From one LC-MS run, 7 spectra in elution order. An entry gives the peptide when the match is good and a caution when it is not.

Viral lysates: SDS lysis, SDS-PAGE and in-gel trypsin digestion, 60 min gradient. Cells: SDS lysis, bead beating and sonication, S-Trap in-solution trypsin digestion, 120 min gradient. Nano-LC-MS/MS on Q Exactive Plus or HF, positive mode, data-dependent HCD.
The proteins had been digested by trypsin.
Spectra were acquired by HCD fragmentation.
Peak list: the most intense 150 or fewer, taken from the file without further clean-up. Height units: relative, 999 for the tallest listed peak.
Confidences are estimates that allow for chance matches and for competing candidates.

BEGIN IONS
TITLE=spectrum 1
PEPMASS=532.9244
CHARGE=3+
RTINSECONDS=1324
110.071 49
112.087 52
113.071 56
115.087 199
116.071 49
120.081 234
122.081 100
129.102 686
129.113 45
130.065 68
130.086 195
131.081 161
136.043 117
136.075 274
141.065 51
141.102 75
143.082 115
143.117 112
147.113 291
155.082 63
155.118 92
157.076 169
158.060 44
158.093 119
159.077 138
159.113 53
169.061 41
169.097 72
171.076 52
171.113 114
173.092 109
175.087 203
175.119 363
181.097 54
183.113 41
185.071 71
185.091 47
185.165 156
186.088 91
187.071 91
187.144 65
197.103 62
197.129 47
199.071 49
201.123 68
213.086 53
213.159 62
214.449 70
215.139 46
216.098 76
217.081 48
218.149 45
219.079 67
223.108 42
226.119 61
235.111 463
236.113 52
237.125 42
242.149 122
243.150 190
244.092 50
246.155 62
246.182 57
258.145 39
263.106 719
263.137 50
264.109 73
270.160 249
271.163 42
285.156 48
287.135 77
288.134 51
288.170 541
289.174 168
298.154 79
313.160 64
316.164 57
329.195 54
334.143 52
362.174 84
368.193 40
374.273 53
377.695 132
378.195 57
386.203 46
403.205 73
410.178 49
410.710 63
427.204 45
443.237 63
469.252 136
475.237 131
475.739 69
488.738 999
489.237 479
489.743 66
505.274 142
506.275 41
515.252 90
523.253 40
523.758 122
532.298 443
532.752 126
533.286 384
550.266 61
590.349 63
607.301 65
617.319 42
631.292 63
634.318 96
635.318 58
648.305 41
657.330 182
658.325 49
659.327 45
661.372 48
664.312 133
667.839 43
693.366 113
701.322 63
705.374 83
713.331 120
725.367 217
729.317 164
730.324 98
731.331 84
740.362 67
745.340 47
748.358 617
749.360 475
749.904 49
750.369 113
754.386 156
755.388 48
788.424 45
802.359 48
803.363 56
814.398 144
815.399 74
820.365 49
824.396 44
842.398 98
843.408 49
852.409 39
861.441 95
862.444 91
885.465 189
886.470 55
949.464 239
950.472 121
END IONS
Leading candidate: VM[Dioxidation]VANTPM[Oxidation]DTDKVK
Estimated probability: 85%
Not ruled out: another sequence or form (confidence 15%)
Matched peaks:
263.106 → b2
129.102 → y1-H2O
235.111 → a2
147.113 → y1
949.464 → y8
130.086 → y1-NH3
885.465 → y8-CH4SO
475.237 → y8 2+
950.472 → y8 M+1
362.174 → b3
705.374 → y6
264.109 → b2 M+1
475.739 → y8 2+ M+1
590.349 → y5
443.237 → y8-CH4SO 2+
246.182 → y2
886.470 → y8-CH4SO M+1
374.273 → y3
236.113 → a2 M+1
667.839 → y12 2+
648.305 → b6
852.409 → y7

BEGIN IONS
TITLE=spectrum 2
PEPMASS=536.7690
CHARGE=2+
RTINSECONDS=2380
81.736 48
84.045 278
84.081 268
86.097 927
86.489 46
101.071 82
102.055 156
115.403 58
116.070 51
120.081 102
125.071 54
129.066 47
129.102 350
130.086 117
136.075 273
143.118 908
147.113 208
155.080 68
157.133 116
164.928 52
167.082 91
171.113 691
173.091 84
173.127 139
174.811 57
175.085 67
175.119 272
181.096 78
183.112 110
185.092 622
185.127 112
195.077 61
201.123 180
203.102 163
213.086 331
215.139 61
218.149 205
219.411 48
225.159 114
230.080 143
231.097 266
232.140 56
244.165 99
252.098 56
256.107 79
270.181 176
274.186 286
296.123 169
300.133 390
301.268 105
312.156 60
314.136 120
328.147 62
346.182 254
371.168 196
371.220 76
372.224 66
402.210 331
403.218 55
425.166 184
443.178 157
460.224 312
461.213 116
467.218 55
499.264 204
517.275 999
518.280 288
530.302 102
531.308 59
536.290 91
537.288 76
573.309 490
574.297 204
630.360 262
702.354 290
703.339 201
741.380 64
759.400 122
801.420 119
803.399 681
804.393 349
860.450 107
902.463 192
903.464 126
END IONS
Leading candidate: DPTEIPW[Oxidation]AK
Estimated probability: 60%
Not ruled out: DPTEIP[Oxidation]WAK (confidence 10%); another sequence or form (confidence 30%)
Matched peaks under the best match:
517.275 → y4
86.097 → imm L/I
185.092 → a2
129.102 → y1-H2O
213.086 → b2
402.210 → y3-H2O
518.280 → y4 M+1
84.045 → imm E-H2O
84.081 → imm K-NH3
630.360 → y5
147.113 → y1
218.149 → y2
499.264 → y4-H2O
371.168 → internal PW[Oxidation]A
425.166 → b4-H2O
201.123 → y2-NH3
296.123 → b3-H2O
443.178 → b4
102.055 → imm E
759.400 → y6
314.136 → b3
130.086 → y1-NH3
860.450 → y7
328.147 → internal PTE
195.077 → b2-H2O

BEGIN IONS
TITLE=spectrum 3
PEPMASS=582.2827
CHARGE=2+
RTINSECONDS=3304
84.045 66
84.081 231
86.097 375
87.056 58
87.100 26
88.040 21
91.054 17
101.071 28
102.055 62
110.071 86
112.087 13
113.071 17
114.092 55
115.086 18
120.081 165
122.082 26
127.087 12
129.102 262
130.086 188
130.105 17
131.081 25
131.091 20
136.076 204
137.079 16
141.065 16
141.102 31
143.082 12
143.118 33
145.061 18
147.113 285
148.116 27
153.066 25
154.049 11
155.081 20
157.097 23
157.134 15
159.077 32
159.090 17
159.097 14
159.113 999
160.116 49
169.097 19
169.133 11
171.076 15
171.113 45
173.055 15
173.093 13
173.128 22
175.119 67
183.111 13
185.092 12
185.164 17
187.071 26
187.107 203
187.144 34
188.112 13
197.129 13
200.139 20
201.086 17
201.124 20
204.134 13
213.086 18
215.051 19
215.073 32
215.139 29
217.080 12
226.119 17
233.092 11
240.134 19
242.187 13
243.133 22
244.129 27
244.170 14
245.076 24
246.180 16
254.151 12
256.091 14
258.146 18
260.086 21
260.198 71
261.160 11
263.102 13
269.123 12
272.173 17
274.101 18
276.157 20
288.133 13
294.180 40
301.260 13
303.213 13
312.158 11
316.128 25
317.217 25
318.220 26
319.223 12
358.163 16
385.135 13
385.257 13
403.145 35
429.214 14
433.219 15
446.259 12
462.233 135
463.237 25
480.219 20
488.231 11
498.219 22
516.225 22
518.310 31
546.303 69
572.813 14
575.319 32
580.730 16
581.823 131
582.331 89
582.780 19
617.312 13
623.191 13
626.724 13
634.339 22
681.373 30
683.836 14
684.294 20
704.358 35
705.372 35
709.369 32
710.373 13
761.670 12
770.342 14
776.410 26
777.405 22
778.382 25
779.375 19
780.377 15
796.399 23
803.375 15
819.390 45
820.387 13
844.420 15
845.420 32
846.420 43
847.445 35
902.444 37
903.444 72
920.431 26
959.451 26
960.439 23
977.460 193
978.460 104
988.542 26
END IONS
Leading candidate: none found

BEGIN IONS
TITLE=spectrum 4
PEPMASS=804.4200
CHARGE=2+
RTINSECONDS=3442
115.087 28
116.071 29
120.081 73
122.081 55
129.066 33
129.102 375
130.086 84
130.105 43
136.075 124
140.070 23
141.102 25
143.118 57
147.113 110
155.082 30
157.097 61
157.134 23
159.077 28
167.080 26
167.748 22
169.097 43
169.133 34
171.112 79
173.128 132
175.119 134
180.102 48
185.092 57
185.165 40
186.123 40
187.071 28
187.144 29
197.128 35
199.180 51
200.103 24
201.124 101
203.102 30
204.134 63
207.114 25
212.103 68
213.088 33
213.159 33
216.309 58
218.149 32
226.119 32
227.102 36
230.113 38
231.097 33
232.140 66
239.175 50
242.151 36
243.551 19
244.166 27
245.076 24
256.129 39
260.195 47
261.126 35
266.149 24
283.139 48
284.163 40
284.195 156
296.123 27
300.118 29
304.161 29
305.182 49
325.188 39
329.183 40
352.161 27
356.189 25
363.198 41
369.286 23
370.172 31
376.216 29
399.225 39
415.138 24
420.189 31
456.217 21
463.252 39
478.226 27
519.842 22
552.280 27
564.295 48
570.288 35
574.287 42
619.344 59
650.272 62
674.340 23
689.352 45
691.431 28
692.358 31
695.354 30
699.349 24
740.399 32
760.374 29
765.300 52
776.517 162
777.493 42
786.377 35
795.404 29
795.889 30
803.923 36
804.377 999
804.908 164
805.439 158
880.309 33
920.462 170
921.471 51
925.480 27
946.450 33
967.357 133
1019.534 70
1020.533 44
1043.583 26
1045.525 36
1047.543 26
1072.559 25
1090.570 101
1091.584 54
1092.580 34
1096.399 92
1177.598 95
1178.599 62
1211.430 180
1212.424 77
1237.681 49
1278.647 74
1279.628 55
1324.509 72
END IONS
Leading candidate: SLQTSAVDLQTSATGK as its M+1 isotope
Estimated probability: 99%
Matched peaks:
129.102 → y1-H2O
920.462 → y9
173.128 → a2
147.113 → y1
1090.570 → y11
201.124 → b2
1177.598 → y12
130.086 → y1-NH3
1278.647 → y13
1019.534 → y10
212.103 → internal ATG-H2O
204.134 → y2
1178.599 → y12 M+1
921.471 → y9 M+1
305.182 → y3
564.295 → y6
1020.533 → y10 M+1
130.105 → y1-H2O M+1
186.123 → y2-H2O
329.183 → b3
399.225 → internal AVDL
463.252 → y5
230.113 → internal ATG
570.288 → b6-H2O
692.358 → y7
695.354 → y14-NH3 2+
376.216 → y4
795.404 → parent-NH3 2+
1072.559 → y11-H2O
674.340 → y7-H2O

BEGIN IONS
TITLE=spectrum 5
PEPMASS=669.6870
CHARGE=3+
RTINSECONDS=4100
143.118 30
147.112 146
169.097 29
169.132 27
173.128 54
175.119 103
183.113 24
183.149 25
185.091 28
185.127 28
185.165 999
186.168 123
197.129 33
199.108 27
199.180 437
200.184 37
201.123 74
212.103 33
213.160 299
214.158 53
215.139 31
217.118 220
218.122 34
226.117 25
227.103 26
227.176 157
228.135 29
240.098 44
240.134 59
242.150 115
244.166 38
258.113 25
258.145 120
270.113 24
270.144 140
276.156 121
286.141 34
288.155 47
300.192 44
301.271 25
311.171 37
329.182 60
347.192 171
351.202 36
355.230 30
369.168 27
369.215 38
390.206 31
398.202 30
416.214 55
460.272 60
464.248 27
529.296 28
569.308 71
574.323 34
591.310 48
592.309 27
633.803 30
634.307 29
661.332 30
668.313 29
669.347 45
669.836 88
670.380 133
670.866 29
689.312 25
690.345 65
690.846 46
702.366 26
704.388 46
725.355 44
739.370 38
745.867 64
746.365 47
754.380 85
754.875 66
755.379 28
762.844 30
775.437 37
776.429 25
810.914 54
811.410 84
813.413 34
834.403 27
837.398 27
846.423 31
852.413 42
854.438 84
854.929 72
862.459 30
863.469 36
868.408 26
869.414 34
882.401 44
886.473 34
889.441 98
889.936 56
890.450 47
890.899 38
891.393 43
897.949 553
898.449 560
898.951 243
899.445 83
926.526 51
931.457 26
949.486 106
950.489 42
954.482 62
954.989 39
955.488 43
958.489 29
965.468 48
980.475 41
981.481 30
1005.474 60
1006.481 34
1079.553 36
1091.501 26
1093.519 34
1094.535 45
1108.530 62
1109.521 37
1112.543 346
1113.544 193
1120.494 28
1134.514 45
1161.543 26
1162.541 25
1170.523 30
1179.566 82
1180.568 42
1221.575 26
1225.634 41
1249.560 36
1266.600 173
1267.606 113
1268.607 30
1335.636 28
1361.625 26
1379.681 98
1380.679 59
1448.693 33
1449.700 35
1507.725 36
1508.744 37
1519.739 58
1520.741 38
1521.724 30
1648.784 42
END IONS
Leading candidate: no confident match

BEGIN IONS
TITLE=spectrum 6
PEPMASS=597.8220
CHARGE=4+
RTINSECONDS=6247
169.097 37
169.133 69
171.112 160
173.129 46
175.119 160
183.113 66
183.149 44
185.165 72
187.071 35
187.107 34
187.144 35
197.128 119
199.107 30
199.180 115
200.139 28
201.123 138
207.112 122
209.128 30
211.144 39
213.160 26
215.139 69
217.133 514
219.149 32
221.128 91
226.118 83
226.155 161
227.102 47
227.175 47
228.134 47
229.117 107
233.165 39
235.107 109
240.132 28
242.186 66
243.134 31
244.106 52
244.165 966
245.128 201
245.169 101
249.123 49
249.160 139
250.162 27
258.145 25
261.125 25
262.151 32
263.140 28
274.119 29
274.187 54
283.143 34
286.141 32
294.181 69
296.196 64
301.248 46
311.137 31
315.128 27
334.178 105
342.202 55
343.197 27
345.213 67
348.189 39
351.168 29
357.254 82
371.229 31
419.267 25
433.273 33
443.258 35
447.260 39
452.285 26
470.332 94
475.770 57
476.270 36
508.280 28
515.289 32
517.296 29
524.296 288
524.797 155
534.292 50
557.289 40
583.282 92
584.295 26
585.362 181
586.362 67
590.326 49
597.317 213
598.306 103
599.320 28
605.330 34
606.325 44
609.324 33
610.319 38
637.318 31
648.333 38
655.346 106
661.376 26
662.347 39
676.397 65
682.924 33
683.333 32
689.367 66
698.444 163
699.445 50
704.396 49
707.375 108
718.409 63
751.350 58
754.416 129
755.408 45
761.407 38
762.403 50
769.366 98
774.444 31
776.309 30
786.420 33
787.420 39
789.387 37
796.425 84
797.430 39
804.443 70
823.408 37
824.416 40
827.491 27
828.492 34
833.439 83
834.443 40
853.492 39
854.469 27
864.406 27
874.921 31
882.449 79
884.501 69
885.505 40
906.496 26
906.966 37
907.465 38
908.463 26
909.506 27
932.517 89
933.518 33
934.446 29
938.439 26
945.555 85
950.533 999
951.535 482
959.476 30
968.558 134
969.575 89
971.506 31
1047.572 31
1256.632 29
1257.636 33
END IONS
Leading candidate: VAYLKELDAKEENGELDLLPK as its M+1 isotope
Estimated probability: 65%
Not ruled out: VAYLKELDAKEEN[Deamidated]GELDLLPK (confidence 35%)
Matched peaks under the best match:
244.165 → y2
585.362 → y5
698.444 → y6
226.155 → y2-H2O
171.112 → b2
334.178 → b3
245.169 → y2 M+1
470.332 → y4
932.517 → b8
796.425 → parent 3+
833.439 → y15-H2O 2+
357.254 → y3
884.501 → y8
586.362 → y5 M+1
342.202 → internal LDL
699.445 → y6 M+1
534.292 → internal YLKE
704.396 → b6
885.505 → y8 M+1
447.260 → b4
348.189 → internal AYL
907.465 → y16 2+ M+1
906.966 → y16 2+
828.492 → y7 M+1
1257.636 → y11 M+1
933.518 → b8 M+1
371.229 → internal LKE
959.476 → b17 2+
1256.632 → y11
827.491 → y7
419.267 → a4

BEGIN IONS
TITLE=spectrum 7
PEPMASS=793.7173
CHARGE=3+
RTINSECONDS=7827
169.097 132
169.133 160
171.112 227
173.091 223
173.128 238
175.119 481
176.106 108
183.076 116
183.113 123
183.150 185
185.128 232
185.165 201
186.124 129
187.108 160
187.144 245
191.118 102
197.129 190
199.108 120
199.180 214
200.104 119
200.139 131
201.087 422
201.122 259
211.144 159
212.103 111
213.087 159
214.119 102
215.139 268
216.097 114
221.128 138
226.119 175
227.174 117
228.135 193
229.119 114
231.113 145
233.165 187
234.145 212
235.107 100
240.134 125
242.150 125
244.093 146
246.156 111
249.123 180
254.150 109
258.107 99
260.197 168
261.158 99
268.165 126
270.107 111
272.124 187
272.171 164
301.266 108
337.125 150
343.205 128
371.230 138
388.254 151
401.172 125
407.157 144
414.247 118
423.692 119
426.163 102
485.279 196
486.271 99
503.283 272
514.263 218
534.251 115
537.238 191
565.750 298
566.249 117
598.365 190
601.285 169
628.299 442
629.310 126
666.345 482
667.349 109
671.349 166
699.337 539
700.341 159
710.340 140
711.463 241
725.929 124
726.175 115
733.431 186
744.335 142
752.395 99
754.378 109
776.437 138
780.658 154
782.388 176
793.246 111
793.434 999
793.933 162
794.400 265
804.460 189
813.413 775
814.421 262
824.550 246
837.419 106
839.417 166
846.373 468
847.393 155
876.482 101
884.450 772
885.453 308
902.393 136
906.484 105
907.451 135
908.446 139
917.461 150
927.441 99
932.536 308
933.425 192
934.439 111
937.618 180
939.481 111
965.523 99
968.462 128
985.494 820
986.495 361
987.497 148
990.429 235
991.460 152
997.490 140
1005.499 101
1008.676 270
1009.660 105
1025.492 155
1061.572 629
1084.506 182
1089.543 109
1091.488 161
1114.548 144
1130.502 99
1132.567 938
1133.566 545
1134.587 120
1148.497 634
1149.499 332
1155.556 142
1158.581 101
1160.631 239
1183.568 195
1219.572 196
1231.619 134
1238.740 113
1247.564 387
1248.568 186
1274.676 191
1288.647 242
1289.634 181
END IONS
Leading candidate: RD[Methyl]EVNAM[Oxidation]SGTGVFTAFYDQLK
Estimated probability: 40%
Not ruled out: R[Methyl]DEVNAM[Oxidation]SGTGVFTAFYDQLK (confidence 25%); RDE[Methyl]VNAM[Oxidation]SGTGVFTAFYDQLK (confidence 20%); another sequence or form (confidence 15%)
Matched peaks under the best match:
1132.567 → y9
985.494 → y8
813.413 → y6
884.450 → y7
1148.497 → b11
1133.566 → y9 M+1
699.337 → b6
666.345 → y5
846.373 → b7
628.299 → b5
1247.564 → b12
986.495 → y8 M+1
1149.499 → b11 M+1
885.453 → y7 M+1
565.750 → b11-H2O 2+
503.283 → y4
814.421 → y6 M+1
201.122 → internal EV-CO
1288.647 → y11
990.429 → b9
173.091 → internal TA
514.263 → b4
1219.572 → a12
485.279 → y4-H2O
1183.568 → b12-CH4SO
537.238 → b10-H2O 2+
1248.568 → b12 M+1
1084.506 → b11-CH4SO
249.123 → b4-NH3 2+
260.197 → y2
671.349 → a6
1091.488 → b10
700.341 → b6 M+1
388.254 → y3
987.497 → y8 M+2
244.093 → internal DQ
407.157 → internal YDQ
1114.548 → y9-H2O
371.230 → y3-NH3
1231.619 → y10
186.124 → internal VN-CO
968.462 → y8-NH3
242.150 → internal QL
423.692 → b7 2+
566.249 → b11-H2O 2+ M+1
229.119 → internal EV
216.097 → internal GTG
667.349 → y5 M+1
214.119 → internal VN
426.163 → internal FYD
1130.502 → b11-H2O